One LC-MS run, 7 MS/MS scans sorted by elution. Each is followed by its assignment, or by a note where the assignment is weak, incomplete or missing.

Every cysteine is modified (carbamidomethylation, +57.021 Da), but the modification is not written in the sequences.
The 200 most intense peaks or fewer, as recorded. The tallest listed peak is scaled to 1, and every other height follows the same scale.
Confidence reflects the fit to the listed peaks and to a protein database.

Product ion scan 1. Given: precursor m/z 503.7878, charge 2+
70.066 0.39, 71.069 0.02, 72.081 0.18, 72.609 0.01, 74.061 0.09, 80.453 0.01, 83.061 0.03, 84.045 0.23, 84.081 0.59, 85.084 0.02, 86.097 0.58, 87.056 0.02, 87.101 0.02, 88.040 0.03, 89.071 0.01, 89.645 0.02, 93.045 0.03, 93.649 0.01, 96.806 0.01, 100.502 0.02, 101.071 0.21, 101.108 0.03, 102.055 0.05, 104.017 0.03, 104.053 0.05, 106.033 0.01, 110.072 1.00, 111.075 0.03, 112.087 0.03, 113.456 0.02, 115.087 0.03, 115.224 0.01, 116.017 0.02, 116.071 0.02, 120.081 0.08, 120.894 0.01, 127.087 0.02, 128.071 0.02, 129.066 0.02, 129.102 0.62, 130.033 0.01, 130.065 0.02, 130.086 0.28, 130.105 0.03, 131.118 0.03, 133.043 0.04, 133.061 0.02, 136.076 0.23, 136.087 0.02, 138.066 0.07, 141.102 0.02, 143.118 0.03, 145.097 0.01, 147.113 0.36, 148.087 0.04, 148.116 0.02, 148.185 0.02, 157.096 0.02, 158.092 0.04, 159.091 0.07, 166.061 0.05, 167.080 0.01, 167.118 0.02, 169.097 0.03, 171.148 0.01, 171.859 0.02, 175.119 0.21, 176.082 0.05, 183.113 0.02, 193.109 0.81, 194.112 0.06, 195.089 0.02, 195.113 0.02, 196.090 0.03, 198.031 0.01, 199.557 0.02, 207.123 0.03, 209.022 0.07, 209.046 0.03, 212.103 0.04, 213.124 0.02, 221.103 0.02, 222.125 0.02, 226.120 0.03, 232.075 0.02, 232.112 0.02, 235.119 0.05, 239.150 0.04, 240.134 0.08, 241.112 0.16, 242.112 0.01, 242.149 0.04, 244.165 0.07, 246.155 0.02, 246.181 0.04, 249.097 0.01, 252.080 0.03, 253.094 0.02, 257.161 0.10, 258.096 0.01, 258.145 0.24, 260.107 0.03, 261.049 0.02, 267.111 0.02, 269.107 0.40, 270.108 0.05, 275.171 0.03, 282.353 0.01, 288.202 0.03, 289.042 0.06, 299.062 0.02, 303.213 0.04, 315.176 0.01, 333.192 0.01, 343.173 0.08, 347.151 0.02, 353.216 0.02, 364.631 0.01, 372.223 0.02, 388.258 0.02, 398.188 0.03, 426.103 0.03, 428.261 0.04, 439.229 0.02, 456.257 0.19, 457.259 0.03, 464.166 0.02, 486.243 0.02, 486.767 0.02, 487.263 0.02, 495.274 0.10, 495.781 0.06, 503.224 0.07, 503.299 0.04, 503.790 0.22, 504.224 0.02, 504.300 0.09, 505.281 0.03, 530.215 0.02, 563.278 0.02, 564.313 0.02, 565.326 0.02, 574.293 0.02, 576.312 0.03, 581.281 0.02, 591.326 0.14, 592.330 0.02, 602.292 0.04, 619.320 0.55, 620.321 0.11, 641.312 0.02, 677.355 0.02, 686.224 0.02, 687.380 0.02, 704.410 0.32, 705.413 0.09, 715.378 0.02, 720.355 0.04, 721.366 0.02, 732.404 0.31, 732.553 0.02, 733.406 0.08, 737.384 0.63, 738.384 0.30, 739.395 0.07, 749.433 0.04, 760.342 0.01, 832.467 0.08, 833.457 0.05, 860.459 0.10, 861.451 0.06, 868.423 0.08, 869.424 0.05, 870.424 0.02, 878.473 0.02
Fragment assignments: 147.113 y1 +K; 275.171 y2 +Q; 388.258 y3 +L; 343.173 b3 +RGE; 456.257 b4 +I; 619.320 b5 +Y; 732.404 b6 +L; 860.459 b7 +Q; 129.102 y1-H2O; 130.086 y1-NH3; 257.161 y2-H2O; 258.145 y2-NH3; 439.229 b4-NH3; 602.292 b5-NH3; 715.378 b6-NH3; 315.176 a3; 428.261 a4; 591.326 a5; 704.410 a6; 832.467 a7; 495.274 precursor-NH3++; 503.790 precursor++; 84.045 immonium E-H2O; 84.081 immonium K-NH3; 86.097 immonium L/I; 101.071 immonium Q; 101.108 immonium K; 102.055 immonium E; 112.087 immonium R-NH3; 136.076 immonium Y; 85.084 immonium K-NH3 iso1; 87.101 immonium L/I iso1; 148.116 y1 iso1; 457.259 b4 iso1; 592.330 a5 iso1; 620.321 b5 iso1; 705.413 a6 iso1; 733.406 b6 iso1
Ranked matches: {"RGEIYLQK": "likely, 75%", "other": "unlikely, 25%"}

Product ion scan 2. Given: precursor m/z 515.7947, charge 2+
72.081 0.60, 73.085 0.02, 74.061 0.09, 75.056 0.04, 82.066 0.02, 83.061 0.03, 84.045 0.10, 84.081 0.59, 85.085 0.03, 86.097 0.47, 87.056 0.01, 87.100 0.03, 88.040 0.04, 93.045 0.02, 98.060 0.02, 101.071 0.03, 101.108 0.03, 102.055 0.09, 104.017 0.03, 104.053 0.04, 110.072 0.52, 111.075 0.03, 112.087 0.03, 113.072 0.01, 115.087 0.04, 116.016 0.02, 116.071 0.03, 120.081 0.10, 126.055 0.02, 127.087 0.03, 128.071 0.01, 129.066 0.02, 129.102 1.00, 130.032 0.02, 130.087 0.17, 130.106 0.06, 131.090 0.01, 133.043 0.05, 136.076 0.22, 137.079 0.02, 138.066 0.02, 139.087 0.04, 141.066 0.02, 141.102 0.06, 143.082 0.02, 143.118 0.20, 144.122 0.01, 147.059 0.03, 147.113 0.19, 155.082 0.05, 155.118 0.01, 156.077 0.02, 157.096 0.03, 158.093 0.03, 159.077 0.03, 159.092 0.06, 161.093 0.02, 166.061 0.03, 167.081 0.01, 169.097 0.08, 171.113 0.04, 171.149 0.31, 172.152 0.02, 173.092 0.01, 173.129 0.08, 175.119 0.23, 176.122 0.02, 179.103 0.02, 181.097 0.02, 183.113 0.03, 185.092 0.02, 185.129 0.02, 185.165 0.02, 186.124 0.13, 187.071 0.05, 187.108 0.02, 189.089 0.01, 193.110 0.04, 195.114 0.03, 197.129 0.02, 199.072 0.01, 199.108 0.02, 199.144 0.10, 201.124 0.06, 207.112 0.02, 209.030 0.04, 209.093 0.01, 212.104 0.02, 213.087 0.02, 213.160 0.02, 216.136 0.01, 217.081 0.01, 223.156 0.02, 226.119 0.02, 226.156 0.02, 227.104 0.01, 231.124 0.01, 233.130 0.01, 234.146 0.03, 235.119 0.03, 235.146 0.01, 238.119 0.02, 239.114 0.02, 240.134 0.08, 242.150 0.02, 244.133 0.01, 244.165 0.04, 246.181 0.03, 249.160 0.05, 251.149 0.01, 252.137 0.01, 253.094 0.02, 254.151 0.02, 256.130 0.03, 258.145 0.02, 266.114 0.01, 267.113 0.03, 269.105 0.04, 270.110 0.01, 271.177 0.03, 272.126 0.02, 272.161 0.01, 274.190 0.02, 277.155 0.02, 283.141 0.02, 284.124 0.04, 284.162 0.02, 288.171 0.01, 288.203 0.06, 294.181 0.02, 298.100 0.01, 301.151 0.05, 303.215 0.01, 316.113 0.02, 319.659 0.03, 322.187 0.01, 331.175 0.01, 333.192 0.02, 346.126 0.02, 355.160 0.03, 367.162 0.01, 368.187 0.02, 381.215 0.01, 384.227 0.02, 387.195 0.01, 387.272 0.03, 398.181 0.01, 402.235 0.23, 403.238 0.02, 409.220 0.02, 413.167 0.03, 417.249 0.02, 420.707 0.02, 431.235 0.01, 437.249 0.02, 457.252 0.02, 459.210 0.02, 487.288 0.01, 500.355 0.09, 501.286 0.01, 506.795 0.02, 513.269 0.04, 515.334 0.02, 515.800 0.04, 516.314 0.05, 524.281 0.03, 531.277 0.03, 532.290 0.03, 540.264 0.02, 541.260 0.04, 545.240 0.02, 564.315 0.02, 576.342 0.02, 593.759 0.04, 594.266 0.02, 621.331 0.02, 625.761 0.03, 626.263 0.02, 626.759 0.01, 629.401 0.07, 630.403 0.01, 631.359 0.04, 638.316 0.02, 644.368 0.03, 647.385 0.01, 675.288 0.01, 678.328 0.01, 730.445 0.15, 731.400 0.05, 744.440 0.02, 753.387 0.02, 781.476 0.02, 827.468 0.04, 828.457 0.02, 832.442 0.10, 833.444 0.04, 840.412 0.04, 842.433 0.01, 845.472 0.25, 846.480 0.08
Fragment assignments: 175.119 y1 +R; 288.203 y2 +I; 387.272 y3 +V; 500.355 y4 +L; 629.401 y5 +E; 730.445 y6 +T; 845.472 y7 +D; 487.288 y8++ +K; 186.124 b2 +GK; 301.151 b3 +D; 158.093 y1-NH3; 271.177 y2-NH3; 827.468 y7-H2O; 169.097 b2-NH3; 283.141 b3-H2O; 284.124 b3-NH3; 506.795 precursor-H2O++; 515.800 precursor++; 346.126 internal-DTE; 459.210 internal-DTEL; 72.081 immonium V; 74.061 immonium T; 84.045 immonium E-H2O; 84.081 immonium K-NH3; 86.097 immonium L/I; 88.040 immonium D; 101.108 immonium K; 102.055 immonium E; 112.087 immonium R-NH3; 73.085 immonium V iso1; 85.085 immonium K-NH3 iso1; 87.100 immonium L/I iso1; 176.122 y1 iso1; 630.403 y5 iso1; 846.480 y7 iso1
Ranked matches: {"GKDTELVIR": "probable, 90%"}

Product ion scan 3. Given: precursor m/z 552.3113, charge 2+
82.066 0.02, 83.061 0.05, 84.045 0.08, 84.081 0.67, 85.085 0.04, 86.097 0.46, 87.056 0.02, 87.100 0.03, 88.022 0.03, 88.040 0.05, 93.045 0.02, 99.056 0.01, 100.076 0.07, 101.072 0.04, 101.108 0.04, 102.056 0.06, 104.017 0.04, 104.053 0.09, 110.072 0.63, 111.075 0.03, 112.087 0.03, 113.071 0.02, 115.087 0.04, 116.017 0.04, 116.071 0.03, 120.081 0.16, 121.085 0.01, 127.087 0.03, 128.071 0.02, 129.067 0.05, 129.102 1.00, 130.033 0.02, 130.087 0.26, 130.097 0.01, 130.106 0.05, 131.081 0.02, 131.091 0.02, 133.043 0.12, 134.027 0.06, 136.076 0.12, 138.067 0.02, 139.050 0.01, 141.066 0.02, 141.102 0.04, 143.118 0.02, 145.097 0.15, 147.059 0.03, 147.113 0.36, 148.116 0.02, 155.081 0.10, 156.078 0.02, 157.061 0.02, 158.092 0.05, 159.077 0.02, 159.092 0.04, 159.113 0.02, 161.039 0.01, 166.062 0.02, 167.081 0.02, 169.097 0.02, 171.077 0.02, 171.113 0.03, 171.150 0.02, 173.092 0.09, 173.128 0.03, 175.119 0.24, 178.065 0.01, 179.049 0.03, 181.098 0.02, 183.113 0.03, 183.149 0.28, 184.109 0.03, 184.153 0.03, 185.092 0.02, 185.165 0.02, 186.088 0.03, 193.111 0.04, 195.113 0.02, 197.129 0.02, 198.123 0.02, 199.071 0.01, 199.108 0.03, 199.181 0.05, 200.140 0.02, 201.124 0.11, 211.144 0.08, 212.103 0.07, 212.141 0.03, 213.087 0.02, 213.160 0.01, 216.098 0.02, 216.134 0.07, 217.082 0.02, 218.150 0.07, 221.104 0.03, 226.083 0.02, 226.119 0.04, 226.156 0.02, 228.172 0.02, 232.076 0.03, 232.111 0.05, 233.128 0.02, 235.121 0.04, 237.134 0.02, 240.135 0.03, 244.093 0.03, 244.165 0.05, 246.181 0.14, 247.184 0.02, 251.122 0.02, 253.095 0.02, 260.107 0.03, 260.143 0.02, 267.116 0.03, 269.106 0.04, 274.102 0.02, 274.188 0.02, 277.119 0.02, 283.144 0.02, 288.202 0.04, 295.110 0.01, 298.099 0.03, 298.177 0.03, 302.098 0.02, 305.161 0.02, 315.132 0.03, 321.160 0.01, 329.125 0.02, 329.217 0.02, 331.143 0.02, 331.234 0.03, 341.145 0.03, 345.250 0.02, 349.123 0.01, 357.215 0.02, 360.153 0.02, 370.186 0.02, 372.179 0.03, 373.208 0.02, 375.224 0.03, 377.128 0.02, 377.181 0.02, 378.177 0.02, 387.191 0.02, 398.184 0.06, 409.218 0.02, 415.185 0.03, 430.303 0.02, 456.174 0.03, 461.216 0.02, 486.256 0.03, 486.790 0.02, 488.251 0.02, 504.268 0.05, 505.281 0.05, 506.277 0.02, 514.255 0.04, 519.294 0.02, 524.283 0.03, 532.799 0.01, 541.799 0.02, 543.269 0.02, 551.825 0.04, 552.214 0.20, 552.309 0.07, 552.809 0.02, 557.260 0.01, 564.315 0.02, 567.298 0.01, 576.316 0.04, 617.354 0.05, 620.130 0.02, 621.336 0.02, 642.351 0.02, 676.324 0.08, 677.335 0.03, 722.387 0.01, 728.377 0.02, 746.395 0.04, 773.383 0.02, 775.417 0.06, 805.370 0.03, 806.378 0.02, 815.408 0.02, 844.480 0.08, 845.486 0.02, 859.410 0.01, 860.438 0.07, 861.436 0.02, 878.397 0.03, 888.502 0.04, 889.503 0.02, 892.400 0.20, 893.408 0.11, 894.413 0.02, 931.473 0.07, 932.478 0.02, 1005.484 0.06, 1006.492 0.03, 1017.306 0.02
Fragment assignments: no ion series assigned
Ranked matches: none found

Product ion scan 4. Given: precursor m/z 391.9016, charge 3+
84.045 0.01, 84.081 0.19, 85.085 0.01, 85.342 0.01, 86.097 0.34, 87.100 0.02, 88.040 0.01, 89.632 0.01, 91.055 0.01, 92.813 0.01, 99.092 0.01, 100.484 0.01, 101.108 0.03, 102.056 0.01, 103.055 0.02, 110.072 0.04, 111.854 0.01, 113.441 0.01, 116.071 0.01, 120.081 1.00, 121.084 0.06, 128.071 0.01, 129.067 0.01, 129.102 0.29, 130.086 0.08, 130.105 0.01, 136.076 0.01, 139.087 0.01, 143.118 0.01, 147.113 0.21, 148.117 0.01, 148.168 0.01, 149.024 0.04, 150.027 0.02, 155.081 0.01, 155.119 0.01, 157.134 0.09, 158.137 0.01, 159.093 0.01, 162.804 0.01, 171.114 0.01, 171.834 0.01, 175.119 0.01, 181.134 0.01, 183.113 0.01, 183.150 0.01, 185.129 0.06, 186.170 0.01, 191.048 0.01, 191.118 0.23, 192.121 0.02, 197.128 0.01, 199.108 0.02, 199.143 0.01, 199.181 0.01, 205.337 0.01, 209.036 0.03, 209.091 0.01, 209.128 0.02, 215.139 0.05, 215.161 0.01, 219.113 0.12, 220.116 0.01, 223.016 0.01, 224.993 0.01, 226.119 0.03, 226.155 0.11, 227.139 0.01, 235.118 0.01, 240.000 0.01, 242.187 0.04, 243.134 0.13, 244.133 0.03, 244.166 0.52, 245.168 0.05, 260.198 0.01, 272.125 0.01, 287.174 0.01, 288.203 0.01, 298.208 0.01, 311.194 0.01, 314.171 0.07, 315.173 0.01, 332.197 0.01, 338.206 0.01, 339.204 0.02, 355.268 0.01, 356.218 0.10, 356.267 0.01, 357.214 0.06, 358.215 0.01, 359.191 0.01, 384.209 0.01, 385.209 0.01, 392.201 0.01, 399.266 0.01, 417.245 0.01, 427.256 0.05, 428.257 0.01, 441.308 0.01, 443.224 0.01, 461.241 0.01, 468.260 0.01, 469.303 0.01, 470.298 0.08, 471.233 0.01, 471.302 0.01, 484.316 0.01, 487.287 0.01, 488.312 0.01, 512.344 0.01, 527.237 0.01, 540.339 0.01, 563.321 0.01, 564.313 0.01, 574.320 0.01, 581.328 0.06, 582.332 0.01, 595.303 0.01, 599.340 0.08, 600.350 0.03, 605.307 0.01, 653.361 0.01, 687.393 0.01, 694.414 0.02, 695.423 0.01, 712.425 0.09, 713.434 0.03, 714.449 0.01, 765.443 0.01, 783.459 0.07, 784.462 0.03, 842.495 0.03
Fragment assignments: 147.113 y1 +K; 244.166 y2 +P; 359.191 y3 +D; 487.287 y4 +K; 842.495 y7 +ELL; 219.113 b2 +FA; 332.197 b3 +I; 461.241 b4 +E; 574.320 b5 +L; 129.102 y1-H2O; 130.086 y1-NH3; 226.155 y2-H2O; 227.139 y2-NH3; 443.224 b4-H2O; 191.118 a2; 157.134 internal-AI-CO; 185.129 internal-AI; 215.139 internal-IE-CO; 242.187 internal-LK; 243.134 internal-IE; 314.171 internal-AIE; 338.206 internal-IEL-H2O; 355.268 internal-LLK; 356.218 internal-IEL; 357.214 internal-LKD; 427.256 internal-AIEL; 469.303 internal-IELL; 470.298 internal-LLKD; 484.316 internal-ELLK; 84.045 immonium E-H2O; 84.081 immonium K-NH3; 86.097 immonium L/I; 88.040 immonium D; 101.108 immonium K; 102.056 immonium E; 120.081 immonium F; 85.085 immonium K-NH3 iso1; 87.100 immonium L/I iso1; 121.084 immonium F iso1; 130.105 y1-H2O iso1; 148.117 y1 iso1; 158.137 internal-AI-CO iso1; 192.121 a2 iso1; 220.116 b2 iso1; 245.168 y2 iso1; 315.173 internal-AIE iso1; 358.215 internal-LKD iso1; 428.257 internal-AIEL iso1; 471.302 internal-LLKD iso1
Ranked matches: {"FAIELLKDPK": "possible, 60%", "other": "possible, 40%"}

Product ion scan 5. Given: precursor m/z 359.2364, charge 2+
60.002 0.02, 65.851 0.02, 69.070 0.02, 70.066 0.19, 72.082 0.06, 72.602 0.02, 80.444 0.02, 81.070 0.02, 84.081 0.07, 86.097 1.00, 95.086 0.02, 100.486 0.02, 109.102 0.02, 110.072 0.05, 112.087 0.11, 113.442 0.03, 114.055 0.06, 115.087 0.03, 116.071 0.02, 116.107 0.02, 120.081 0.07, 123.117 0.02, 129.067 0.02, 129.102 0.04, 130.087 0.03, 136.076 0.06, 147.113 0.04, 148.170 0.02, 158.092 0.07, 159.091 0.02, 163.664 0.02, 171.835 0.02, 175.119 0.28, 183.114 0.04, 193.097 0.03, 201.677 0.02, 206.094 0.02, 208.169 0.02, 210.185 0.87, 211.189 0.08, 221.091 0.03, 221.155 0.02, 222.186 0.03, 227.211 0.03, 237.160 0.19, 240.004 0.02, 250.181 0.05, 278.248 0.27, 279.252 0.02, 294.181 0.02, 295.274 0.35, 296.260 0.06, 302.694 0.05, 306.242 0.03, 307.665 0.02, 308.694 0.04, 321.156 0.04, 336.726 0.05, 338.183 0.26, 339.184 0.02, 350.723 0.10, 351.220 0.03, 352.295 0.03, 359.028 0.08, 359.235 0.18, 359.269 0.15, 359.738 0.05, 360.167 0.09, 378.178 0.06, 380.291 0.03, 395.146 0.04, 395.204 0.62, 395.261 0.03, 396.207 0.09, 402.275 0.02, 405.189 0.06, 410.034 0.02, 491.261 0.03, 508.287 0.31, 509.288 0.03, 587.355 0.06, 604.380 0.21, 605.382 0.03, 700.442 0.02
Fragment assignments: no ion series assigned
Ranked matches: no peptide assigned

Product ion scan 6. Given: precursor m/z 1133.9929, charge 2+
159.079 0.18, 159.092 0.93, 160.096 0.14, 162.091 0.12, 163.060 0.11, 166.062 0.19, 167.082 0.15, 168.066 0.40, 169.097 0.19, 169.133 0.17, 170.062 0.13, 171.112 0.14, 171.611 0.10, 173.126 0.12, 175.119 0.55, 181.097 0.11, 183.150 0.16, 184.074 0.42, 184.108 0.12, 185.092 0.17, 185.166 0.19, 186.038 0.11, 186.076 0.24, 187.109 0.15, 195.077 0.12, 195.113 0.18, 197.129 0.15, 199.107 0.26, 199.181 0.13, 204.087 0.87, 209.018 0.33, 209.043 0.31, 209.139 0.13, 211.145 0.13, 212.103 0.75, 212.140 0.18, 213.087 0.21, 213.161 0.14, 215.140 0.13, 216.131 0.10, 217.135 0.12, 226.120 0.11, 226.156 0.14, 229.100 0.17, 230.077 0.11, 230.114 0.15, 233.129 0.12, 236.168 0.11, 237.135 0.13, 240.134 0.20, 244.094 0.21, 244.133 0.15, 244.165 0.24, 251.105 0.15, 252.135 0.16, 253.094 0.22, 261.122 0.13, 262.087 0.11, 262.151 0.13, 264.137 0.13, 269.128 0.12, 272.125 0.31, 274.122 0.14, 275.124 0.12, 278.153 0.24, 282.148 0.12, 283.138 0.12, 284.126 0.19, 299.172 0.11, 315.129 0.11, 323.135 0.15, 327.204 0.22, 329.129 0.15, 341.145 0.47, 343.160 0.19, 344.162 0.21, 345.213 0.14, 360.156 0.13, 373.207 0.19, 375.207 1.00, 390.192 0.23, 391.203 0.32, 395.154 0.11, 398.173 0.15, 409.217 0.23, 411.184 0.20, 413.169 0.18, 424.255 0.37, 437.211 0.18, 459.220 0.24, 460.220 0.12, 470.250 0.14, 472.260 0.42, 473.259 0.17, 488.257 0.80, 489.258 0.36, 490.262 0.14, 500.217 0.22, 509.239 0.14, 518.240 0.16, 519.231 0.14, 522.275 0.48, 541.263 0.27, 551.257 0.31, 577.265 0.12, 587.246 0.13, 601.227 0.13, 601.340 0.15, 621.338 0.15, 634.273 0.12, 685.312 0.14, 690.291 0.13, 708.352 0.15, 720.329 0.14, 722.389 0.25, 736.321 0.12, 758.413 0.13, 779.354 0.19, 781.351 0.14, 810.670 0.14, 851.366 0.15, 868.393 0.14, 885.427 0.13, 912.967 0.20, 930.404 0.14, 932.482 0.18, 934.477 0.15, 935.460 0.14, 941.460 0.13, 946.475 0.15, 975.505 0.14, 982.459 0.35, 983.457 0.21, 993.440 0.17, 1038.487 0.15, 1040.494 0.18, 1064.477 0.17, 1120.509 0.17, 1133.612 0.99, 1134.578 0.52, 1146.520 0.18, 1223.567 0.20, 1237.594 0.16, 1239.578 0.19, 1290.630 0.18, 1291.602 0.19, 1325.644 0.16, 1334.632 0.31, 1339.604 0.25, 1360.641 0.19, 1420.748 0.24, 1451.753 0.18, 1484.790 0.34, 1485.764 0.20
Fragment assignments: no ion series assigned
Ranked matches: unidentified

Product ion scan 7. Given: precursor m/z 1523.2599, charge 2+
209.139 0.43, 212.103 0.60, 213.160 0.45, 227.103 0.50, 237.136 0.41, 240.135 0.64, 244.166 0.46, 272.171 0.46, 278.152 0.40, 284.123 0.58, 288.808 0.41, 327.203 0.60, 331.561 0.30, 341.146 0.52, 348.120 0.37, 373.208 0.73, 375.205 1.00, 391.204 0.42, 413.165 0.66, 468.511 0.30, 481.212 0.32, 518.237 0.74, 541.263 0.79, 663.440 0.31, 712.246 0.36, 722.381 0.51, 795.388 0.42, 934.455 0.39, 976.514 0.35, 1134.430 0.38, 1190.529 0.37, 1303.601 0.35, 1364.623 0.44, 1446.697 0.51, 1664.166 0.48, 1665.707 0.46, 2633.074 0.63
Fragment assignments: no ion series assigned
Ranked matches: unknown

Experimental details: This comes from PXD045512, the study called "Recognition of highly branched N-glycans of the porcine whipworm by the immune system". The origin of the sample is Trichuris suis. Proteins were proteolysed with trypsin. Analysis was carried out on Q Exactive.